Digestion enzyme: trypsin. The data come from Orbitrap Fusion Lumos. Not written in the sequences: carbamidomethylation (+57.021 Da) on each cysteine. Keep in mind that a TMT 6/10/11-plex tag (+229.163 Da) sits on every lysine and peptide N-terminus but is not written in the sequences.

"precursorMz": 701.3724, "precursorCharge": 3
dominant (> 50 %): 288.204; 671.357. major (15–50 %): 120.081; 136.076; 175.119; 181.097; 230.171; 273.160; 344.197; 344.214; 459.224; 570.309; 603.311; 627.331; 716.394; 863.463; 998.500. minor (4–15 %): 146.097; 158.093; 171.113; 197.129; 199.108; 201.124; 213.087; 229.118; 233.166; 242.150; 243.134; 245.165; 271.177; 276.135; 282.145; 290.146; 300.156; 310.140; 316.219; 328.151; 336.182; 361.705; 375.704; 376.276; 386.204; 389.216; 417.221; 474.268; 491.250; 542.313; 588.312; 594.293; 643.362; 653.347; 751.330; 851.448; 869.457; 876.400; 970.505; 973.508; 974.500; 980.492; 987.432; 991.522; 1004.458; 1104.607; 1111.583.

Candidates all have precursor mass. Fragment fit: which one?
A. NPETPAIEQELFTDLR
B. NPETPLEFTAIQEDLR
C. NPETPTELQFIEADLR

NPETPTELQFIEADLR, candidate C.

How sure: 99%
Ions assigned:
175.119 y1 +R
288.204 y2 +L
474.268 y4 +AD
603.311 y5 +E
716.394 y6 +I
863.463 y7 +F
991.522 y8 +Q
1104.607 y9 +L
344.214 b1 +N
570.309 b3 +PE
671.357 b4 +T
869.457 b6 +PT
998.500 b7 +E
1111.583 b8 +L
158.093 y1-NH3
271.177 y2-NH3
386.204 y3-NH3
973.508 y8-H2O
974.500 y8-NH3
653.347 b4-H2O
851.448 b6-H2O
980.492 b7-H2O
316.219 a1
542.313 a3
643.362 a4
970.505 a7
171.113 TP-CO internal
181.097 TP-H2O internal
199.108 TP internal
201.124 DL-CO internal
229.118 DL internal
242.150 LQ internal
243.134 EL internal
276.135 QF internal
282.145 TPT-H2O internal
300.156 TPT internal
310.140 PET-H2O internal
328.151 PET internal
389.216 LQF internal
120.081 immonium F
230.171 tag ion